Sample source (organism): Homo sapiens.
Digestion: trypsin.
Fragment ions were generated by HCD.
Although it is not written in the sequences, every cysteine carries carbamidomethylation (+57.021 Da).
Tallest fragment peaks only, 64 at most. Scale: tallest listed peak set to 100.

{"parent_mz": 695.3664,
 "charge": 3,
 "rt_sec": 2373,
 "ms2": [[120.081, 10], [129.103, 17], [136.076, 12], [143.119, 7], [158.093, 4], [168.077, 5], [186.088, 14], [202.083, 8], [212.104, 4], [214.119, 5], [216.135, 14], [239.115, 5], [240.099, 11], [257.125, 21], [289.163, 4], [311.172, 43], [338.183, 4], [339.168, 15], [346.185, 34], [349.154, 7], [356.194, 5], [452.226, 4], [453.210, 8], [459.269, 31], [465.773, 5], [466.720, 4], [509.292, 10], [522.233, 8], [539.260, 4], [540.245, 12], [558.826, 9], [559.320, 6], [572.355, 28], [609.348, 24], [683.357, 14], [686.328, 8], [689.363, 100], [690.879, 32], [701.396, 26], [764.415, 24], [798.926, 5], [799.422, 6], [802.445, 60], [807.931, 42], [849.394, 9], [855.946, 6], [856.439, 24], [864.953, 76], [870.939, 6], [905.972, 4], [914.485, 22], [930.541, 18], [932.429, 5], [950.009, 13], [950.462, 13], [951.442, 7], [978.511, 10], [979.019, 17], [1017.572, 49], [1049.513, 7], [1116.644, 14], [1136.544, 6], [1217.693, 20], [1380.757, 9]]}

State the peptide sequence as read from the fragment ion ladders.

The precursor ion at m/z 695.3664 carries charge 3+, so its neutral mass is 2083.077 Da.

y ions: C-terminus first, starting mass water plus a proton (19.018):
y ion 289.163: +270.145 = a gap that fits N + R (order open)
y ion 346.185: +57.022 = G
y ion 459.269: +113.084 = L/I
y ion 572.355: +113.086 = L/I
y ion 701.396: +129.041 = E
y ion 802.445: +101.049 = T
y ion 930.541: +128.096 = K
y ion 1017.572: +87.031 = S
y ion 1116.644: +99.072 = V
y ion 1217.693: +101.049 = T
y ion 1380.757: +163.064 = Y
From: last y ion; to: whole peptide (MH+); difference: 703.33 = an unresolved gap

The b ions, taken from the N-terminus, build up from a proton (1.007):
b2 186.088: +185.081 = a gap that fits A + N, or G + Q (order open)
b3 257.125: +71.037 = A
b4 356.194: +99.069 = V

The complement of y 1380.757 lies 348.14 from b 356.194: an unresolved gap

These steps get as far as {185.081}AV{348.14}YTVSKTELLG{270.145}, leaving the gaps open. L stands for leucine or isoleucine, which have the same mass.

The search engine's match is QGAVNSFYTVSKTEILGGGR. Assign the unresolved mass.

185.081: QG, 185.080 by calculation
348.14: NSF, 348.143 by calculation
270.145: GGR, 270.144 by calculation
Total: 2083.070 Da calculated, 2083.077 Da from the precursor.

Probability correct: 0.99
Annotation:
* 689.363 = p-H2O³⁺
* 864.953 = y16²⁺
* 802.445 = y8
* 1017.572 = y10
* 807.931 = y15²⁺
* 346.185 = y4
* 690.879 = y13²⁺
* 459.269 = y5
* 572.355 = y6
* 701.396 = y7
* 764.415 = y14²⁺
* 856.439 = y16-NH3²⁺
* 609.348 = y12²⁺
* 914.485 = y17²⁺
* 257.125 = b3
* 1217.693 = y12
* 930.541 = y9
* 979.019 = y19²⁺ isotope
* 339.168 = b4-NH3
* 1116.644 = y11
* 216.135 = int SK
* 186.088 = b2
* 950.009 = y18²⁺
* 136.076 = Imm-Y
* 540.245 = b6-NH3
* 240.099 = b3-NH3
* 509.292 = y10²⁺
* 978.511 = y19²⁺
* 120.081 = Imm-F
* 558.826 = y11²⁺
* 1380.757 = y13
* 849.394 = b8-H2O
* 686.328 = b7-H2O
* 202.083 = int NS
* 453.210 = b5-NH3
* 1049.513 = b10-H2O
* 349.154 = int NSF
* 1136.544 = b11-H2O
* 855.946 = y16-H2O²⁺
* 799.422 = y15-NH3²⁺
* 465.773 = y9²⁺
* 798.926 = y15-H2O²⁺
* 356.194 = b4
* 214.119 = int VN
* 168.077 = b2-H2O
* 239.115 = b3-H2O
* 158.093 = a2
* 539.260 = b6-H2O
* 289.163 = y3
* 452.226 = b5-H2O
* 338.183 = b4-H2O
* 905.972 = y17-NH3²⁺